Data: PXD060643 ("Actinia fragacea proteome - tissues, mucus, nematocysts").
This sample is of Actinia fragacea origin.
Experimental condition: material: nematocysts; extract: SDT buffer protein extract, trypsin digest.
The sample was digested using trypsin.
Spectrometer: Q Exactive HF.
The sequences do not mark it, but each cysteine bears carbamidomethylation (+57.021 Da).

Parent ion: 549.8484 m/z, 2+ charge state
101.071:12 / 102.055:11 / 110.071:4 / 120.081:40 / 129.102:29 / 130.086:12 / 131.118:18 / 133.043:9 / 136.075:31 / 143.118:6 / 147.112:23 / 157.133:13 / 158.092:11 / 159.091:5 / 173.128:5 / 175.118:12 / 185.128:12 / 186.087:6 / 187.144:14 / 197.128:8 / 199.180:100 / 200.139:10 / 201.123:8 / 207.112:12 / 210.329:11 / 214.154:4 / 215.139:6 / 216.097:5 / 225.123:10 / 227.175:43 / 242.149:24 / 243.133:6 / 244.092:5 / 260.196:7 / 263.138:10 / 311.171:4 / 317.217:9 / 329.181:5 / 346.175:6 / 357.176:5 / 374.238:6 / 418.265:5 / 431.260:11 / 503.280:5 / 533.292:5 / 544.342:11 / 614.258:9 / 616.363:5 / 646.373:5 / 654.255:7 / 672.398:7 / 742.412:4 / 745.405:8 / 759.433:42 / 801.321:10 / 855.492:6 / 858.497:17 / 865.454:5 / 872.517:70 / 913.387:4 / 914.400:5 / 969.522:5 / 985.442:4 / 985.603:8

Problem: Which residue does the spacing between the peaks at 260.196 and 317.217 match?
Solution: Peak-to-peak difference 57.021; matches glycine (G), residue mass 57.021.

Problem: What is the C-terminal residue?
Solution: Lysine (K).

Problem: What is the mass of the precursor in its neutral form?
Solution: Multiplying (m/z − 1.00728) by 2 gives a neutral mass of 1097.682 Da.

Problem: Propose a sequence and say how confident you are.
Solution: LILSQLNGLK
ID confidence: very strong, 99%

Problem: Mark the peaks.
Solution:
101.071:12 imm. Q / 102.055:11 unassigned / 110.071:4 unassigned / 120.081:40 unassigned / 129.102:29 y1-18 / 130.086:12 y1-17 / 131.118:18 unassigned / 133.043:9 unassigned / 136.075:31 unassigned / 143.118:6 unassigned / 147.112:23 y1 / 157.133:13 unassigned / 158.092:11 unassigned / 159.091:5 unassigned / 173.128:5 int(LS-28) / 175.118:12 unassigned / 185.128:12 unassigned / 186.087:6 unassigned / 187.144:14 unassigned / 197.128:8 unassigned / 199.180:100 a2 / 200.139:10 unassigned / 201.123:8 int(LS) / 207.112:12 unassigned / 210.329:11 unassigned / 214.154:4 int(QL-28) / 215.139:6 unassigned / 216.097:5 int(SQ) / 225.123:10 unassigned / 227.175:43 b2 / 242.149:24 int(QL) / 243.133:6 unassigned / 244.092:5 unassigned / 260.196:7 y2 / 263.138:10 unassigned / 311.171:4 int(LSQ-18) / 317.217:9 y3 / 329.181:5 int(LSQ) / 346.175:6 unassigned / 357.176:5 unassigned / 374.238:6 unassigned / 418.265:5 unassigned / 431.260:11 y4 / 503.280:5 unassigned / 533.292:5 unassigned / 544.342:11 y5 / 614.258:9 unassigned / 616.363:5 unassigned / 646.373:5 unassigned / 654.255:7 unassigned / 672.398:7 y6 / 742.412:4 y7-17 / 745.405:8 unassigned / 759.433:42 y7 / 801.321:10 unassigned / 855.492:6 y8-17 / 858.497:17 unassigned / 865.454:5 unassigned / 872.517:70 y8 / 913.387:4 unassigned / 914.400:5 unassigned / 969.522:5 unassigned / 985.442:4 unassigned / 985.603:8 y9